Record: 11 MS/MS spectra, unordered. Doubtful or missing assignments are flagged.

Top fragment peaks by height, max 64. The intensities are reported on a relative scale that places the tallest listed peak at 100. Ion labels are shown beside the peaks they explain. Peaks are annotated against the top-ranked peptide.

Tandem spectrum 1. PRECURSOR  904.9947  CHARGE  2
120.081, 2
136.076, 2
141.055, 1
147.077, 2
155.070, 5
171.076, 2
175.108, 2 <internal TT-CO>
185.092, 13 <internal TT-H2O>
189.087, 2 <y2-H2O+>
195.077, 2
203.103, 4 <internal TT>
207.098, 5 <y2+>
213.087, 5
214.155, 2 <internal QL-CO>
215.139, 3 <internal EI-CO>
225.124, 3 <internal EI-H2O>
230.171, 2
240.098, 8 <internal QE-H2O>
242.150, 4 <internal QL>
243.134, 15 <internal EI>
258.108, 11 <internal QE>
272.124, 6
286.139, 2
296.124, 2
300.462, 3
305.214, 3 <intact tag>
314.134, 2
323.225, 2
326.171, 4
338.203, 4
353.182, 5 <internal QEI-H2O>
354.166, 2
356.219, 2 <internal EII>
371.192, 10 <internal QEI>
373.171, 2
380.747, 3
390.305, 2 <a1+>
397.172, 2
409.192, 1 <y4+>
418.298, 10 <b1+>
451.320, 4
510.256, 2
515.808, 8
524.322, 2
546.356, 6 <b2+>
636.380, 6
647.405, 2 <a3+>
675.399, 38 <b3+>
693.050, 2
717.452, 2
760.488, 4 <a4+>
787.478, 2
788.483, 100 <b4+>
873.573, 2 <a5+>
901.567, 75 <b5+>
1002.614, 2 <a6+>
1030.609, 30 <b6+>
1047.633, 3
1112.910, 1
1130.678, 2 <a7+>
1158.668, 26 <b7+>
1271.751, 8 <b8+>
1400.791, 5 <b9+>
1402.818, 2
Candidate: [TMTpro]-IQEIIEQLETTTS
Match probability: 99%
Modified residues: a TMTpro tag on the N-terminus
Neutral mass: 1807.975 Da
Specificity: one end was not made by the enzyme

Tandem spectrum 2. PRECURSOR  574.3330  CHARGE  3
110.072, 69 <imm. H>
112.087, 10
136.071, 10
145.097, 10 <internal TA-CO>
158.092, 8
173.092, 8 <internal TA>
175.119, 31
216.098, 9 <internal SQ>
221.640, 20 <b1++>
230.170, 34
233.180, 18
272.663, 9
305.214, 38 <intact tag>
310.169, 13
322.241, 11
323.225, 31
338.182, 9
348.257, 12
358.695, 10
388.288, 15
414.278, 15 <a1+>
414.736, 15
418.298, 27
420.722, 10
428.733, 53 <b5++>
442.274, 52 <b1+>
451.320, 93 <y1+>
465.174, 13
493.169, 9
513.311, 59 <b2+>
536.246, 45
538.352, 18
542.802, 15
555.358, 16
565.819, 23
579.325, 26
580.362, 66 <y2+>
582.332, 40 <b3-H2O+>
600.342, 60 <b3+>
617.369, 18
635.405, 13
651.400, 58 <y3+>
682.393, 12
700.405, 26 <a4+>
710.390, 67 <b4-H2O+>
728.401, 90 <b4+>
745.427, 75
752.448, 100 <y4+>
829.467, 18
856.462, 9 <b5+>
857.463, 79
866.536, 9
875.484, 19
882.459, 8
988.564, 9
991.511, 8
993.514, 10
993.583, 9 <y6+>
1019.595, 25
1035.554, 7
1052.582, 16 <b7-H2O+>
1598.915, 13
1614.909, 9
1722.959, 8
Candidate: [TMTpro]-HASQQITAEK[TMTpro]
Match probability: 99%
Modified residues: a TMTpro tag on the N-terminus and a TMTpro tag on K10
Neutral mass: 1719.977 Da
Specificity: one end was not made by the enzyme

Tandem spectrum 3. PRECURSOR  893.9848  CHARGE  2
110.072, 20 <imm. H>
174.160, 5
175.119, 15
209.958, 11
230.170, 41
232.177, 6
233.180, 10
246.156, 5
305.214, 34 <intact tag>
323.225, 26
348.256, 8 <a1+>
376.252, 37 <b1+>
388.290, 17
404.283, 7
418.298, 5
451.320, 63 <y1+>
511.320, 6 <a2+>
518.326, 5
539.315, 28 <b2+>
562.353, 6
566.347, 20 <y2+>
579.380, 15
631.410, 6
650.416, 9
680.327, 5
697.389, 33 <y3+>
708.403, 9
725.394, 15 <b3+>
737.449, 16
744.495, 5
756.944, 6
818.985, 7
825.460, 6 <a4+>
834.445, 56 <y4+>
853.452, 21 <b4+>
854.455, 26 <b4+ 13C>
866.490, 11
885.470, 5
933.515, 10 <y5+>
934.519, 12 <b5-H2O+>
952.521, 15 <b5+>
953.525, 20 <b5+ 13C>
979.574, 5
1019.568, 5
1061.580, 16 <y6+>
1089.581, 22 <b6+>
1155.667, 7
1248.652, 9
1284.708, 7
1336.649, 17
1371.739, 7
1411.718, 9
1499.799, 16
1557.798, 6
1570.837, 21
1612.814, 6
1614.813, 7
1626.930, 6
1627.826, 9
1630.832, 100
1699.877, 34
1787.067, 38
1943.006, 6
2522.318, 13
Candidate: [TMTpro]-AYWQVHMDK[TMTpro] via the M+1 peak
Match probability: 99%
Modified residues: a TMTpro tag on the N-terminus and a TMTpro tag on K9
Neutral mass: 1785.955 Da (M+1 peak)

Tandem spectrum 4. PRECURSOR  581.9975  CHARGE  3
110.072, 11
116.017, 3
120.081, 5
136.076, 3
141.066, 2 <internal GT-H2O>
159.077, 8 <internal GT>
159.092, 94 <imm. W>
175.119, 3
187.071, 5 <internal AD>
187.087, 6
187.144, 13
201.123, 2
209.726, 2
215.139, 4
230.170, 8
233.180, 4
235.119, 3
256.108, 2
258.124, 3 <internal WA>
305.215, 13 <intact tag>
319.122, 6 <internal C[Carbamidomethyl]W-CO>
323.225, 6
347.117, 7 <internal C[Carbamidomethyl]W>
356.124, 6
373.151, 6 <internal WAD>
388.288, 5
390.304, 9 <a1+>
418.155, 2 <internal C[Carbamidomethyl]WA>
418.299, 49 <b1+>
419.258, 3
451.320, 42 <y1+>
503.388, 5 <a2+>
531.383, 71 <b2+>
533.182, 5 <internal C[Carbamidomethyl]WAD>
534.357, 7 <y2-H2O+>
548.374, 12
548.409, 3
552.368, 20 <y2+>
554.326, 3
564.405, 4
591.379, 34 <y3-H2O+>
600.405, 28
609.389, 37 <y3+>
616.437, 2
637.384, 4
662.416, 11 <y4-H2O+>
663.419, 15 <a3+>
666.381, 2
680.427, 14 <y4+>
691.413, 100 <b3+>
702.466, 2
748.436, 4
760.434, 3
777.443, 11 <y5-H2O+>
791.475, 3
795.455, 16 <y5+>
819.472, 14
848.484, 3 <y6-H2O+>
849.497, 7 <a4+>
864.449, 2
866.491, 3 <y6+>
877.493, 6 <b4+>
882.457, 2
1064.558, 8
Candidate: [TMTpro]-LIC[Carbamidomethyl]WADAGTK[TMTpro] via the M+1 peak
Match probability: 99%
Modified residues: a TMTpro tag on the N-terminus, carbamidomethylation on C3 and a TMTpro tag on K10
Neutral mass: 1742.971 Da (M+1 peak)

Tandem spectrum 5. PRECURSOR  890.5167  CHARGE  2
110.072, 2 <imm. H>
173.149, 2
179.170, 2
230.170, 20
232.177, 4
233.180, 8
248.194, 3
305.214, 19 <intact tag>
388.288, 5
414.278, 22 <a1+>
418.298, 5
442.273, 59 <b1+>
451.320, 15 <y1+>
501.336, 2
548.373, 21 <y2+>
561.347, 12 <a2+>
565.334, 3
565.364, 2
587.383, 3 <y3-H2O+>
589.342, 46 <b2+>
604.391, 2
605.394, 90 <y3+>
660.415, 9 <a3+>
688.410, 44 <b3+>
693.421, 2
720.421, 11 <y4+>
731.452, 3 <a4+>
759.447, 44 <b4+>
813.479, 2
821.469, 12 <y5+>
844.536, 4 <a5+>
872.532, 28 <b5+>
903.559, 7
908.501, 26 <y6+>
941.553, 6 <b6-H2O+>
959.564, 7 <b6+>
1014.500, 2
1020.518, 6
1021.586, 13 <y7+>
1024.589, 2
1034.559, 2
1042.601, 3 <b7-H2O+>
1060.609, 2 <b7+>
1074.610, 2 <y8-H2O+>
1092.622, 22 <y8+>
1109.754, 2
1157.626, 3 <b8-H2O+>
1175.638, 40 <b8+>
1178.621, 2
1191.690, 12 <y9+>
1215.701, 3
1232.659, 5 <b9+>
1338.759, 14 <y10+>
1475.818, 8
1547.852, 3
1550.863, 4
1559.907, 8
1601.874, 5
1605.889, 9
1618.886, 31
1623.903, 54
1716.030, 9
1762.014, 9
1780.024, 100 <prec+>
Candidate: [TMTpro]-HFVALSTN[Deamidated]GPK[TMTpro]
Match probability: 99%
Modified residues: a TMTpro tag on the N-terminus, deamidation on N8 and a TMTpro tag on K11
Neutral mass: 1779.019 Da

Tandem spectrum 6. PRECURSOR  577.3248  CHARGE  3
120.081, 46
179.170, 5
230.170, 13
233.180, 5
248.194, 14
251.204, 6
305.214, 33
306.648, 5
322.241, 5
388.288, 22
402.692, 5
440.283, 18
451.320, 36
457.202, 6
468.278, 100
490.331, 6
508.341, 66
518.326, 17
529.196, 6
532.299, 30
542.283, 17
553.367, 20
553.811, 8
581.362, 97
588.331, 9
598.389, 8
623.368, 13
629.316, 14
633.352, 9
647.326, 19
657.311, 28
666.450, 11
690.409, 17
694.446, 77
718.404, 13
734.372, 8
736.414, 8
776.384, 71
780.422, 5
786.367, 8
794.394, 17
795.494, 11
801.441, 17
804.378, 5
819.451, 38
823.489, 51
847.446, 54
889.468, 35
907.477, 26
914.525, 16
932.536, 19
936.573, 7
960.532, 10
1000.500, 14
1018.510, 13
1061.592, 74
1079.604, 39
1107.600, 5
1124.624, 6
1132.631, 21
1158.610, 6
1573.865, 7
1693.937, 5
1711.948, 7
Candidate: no peptide assigned
Neutral mass: 1728.953 Da

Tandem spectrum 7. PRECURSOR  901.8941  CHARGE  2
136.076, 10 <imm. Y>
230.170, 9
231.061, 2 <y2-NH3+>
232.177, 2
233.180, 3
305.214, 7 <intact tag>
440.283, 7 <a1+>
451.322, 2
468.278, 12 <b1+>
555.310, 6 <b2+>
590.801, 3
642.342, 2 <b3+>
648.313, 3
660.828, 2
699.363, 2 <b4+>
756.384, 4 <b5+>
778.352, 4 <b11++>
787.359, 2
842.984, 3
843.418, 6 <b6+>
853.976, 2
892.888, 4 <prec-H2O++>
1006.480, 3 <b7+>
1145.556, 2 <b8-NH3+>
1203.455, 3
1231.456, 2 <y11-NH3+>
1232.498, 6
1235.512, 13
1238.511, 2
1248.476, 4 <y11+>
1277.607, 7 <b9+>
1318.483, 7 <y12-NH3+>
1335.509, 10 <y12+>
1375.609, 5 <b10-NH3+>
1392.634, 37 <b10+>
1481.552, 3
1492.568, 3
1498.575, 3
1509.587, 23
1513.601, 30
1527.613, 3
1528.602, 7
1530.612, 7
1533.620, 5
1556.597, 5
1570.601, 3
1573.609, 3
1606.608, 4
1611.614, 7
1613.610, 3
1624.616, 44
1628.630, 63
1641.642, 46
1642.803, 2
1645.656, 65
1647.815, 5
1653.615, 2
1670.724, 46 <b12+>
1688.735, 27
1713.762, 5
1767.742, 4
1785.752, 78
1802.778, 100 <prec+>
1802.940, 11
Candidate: [TMTpro]-YSSGGSYRDN[Deamidated]YDN
Match probability: 99%
Modified residues: a TMTpro tag on the N-terminus and deamidation on N10
Neutral mass: 1801.774 Da

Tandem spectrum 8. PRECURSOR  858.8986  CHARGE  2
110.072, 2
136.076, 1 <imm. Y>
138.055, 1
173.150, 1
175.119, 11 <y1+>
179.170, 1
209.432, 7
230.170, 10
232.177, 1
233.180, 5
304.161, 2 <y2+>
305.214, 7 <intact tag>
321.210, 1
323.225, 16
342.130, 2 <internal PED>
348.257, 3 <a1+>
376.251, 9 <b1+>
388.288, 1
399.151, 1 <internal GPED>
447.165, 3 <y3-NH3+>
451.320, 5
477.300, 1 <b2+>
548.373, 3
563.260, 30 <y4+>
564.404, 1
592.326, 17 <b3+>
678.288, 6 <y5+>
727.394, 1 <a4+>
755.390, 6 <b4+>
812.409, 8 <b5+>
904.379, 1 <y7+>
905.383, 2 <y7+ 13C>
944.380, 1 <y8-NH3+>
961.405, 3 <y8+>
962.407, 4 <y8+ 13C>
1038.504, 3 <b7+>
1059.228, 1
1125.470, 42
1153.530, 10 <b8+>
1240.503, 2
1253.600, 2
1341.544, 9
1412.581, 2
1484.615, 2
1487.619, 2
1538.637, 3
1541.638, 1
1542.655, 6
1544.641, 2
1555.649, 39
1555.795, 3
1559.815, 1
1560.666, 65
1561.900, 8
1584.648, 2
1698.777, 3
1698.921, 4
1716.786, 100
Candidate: [TMTpro]-ATDYGPEDVC[Carbamidomethyl]ER via the M+1 peak
Match probability: 99%
Modified residues: a TMTpro tag on the N-terminus and carbamidomethylation on C10
Neutral mass: 1715.783 Da (M+1 peak)

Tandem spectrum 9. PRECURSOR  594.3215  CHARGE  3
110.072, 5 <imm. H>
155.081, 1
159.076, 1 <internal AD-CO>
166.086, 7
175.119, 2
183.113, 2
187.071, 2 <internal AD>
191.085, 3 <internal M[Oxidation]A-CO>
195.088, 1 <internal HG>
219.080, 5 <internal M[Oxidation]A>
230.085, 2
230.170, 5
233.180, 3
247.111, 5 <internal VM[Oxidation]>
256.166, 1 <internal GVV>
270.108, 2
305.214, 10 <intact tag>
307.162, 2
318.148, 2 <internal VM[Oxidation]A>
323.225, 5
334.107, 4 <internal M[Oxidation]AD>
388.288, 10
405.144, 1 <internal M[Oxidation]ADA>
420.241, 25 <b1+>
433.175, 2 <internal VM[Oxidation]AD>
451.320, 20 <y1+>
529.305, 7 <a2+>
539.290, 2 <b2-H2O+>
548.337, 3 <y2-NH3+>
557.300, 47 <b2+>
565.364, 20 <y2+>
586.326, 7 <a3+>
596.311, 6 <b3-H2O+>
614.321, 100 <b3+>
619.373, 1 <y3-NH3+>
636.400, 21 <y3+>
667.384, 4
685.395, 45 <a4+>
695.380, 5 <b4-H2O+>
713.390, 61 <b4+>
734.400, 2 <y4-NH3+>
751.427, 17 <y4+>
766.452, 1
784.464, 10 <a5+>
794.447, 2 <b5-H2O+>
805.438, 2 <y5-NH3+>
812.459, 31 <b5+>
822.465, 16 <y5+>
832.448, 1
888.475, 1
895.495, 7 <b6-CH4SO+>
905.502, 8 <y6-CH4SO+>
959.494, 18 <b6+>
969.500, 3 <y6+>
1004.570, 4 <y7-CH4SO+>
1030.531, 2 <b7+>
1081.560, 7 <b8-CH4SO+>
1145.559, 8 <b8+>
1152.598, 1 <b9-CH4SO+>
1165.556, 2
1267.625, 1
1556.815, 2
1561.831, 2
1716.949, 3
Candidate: [TMTpro]-N[Deamidated]HGVVM[Oxidation]ADANK[TMTpro]
Match probability: 99%
Modified residues: a TMTpro tag on the N-terminus, deamidation on N1, oxidation on M6 and a TMTpro tag on K11
Neutral mass: 1779.943 Da

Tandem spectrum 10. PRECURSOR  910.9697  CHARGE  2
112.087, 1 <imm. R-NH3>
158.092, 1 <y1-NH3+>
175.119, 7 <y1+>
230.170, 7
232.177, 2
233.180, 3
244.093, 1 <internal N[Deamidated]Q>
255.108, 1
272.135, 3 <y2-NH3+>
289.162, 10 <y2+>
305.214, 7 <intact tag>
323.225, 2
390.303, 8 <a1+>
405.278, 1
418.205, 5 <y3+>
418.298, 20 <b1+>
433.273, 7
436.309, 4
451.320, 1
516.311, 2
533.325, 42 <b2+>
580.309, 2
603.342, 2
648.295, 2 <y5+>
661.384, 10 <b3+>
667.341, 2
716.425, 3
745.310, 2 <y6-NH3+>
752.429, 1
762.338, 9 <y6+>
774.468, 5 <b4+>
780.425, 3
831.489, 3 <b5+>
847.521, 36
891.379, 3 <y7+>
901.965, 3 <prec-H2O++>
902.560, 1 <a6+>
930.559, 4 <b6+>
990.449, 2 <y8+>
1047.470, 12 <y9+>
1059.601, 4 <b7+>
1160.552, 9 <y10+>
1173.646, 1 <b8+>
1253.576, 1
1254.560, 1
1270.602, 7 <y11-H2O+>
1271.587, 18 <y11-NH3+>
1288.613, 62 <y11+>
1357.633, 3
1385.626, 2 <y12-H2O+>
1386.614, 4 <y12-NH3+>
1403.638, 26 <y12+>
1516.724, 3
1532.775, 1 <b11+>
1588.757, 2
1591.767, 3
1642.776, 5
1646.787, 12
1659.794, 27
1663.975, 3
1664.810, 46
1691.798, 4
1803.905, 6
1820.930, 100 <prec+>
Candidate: [TMTpro]-LN[Deamidated]QIGVENTEENR
Match probability: 99%
Modified residues: a TMTpro tag on the N-terminus and deamidation on N2
Neutral mass: 1819.925 Da

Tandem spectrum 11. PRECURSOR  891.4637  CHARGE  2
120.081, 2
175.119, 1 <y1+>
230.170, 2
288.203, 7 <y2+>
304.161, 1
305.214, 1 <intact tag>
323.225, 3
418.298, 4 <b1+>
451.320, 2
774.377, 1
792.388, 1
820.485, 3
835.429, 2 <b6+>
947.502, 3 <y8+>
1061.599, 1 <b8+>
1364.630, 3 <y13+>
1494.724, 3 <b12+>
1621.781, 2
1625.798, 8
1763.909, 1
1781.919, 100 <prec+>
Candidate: [TMTpro]-IGGGMDLISAC[Carbamidomethyl]DIR
Match probability: 90%
Modified residues: a TMTpro tag on the N-terminus and carbamidomethylation on C11
Neutral mass: 1780.913 Da
Specificity: one end was not made by the enzyme

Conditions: The analysed material came from Python bivittatus. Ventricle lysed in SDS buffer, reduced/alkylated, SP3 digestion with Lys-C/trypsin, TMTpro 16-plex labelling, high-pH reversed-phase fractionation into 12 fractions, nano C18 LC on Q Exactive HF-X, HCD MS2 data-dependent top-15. Protease for the digest: trypsin. MS/MS acquired on Q Exactive HF-X. The software merged each recognised isotope cluster into one peak at charge 1.